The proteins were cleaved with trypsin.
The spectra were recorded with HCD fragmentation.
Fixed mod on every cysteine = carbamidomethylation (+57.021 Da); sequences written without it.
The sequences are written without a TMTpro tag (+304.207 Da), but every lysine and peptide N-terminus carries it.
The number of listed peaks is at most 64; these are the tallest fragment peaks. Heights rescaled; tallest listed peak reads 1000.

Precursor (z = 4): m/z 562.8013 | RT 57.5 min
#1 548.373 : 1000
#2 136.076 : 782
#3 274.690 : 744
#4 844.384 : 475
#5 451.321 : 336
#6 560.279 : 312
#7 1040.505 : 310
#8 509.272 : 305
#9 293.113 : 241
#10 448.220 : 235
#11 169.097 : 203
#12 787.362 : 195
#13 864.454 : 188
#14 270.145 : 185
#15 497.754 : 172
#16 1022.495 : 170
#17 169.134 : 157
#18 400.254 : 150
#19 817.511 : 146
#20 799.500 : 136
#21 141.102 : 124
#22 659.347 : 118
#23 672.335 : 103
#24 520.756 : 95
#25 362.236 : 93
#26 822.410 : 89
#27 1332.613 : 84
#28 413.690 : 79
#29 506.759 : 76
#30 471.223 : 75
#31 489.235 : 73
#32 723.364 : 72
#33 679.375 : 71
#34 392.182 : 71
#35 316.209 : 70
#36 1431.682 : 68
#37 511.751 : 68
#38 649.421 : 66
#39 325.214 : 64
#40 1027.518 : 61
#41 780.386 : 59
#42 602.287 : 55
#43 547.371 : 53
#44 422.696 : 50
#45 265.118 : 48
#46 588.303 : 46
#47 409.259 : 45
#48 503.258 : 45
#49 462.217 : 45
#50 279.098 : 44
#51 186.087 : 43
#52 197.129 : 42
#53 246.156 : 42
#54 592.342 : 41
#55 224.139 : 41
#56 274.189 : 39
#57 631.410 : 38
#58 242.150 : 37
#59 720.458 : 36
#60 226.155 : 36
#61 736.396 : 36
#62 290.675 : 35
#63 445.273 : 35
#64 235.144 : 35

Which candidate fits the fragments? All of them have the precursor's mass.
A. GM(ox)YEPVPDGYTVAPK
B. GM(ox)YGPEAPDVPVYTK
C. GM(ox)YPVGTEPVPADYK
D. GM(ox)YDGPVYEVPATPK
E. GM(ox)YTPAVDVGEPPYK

D, GM(ox)YDGPVYEVPATPK. b and y ions matched in the spectrum: 6 for A, 4 for B, 4 for C, 16 for D and 4 for E.

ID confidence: high
Fragment ions: {"y1": 451.321, "y2": 548.373, "y2++": 274.690, "y3": 649.421, "y3++": 325.214, "y4": 720.458, "y5": 817.511, "y5++": 409.259, "b1": 362.236, "b2": 509.272, "b3": 672.335, "b4": 787.362, "b5": 844.384, "b7": 1040.505, "b9": 1332.613, "b10": 1431.682, "y3-H2O": 631.410, "y3-H2O++": 316.209, "y5-H2O": 799.500, "y5-H2O++": 400.254, "b2-CH4SO": 445.273, "b4-CH4SO": 723.364, "b5-CH4SO": 780.386, "b7-H2O": 1022.495, "internal-PA-CO": 141.102, "internal-PA": 169.097, "internal-PV-CO": 169.134, "internal-PV": 197.129, "internal-YE-CO": 265.118, "internal-PAT": 270.145, "internal-YD": 279.098, "internal-YE": 293.113, "internal-VYE": 392.182, "internal-PVYE": 489.235, "internal-PVYEV": 588.303, "immonium Y": 136.076}